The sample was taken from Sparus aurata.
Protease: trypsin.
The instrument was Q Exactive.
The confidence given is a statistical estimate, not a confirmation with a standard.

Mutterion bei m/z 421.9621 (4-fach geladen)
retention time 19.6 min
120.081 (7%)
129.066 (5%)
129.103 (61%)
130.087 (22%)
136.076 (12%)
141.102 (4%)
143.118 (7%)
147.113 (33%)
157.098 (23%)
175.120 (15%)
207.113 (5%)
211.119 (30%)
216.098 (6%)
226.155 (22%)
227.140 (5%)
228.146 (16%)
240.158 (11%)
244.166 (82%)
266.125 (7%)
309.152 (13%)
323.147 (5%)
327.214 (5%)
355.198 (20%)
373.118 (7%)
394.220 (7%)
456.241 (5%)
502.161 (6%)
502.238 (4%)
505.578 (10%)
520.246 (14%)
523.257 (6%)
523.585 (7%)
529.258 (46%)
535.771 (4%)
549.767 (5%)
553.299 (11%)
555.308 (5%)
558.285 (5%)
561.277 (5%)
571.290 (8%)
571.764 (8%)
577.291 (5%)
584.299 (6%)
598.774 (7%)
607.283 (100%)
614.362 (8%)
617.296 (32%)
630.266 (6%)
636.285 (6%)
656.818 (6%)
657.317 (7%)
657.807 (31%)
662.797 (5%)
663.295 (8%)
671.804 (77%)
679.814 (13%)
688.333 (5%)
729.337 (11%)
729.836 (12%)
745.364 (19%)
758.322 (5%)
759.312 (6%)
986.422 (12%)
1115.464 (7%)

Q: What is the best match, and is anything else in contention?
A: VARPMQTRPC[Carbamidomethyl]DEPK
Confidence: 0.99

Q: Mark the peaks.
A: y1-H2O (129.103), y1-NH3 (130.087), a2 (143.118), y1 (147.113), y2-H2O (226.155), y2-NH3 (227.140), y2 (244.166), b3 (327.214), y3-H2O (355.198), int PC[Carbamidomethyl]D (373.118), int ARPM (456.241), int PC[Carbamidomethyl]DE (502.161), y12^3+ (505.578), y13^3+ (529.258), b5 (555.308), b11^2+ (656.818), b11^2+ M+1 (657.317), y11^2+ (679.814)

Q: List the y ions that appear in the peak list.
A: y1, y2, y11, y12 and y13.

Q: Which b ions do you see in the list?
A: b3, b5 and b11.

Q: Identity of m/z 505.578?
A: What appears at m/z 505.578 is y12^3+, namely the last 12 residues (RPMQTRPCDEPK), charge 3+.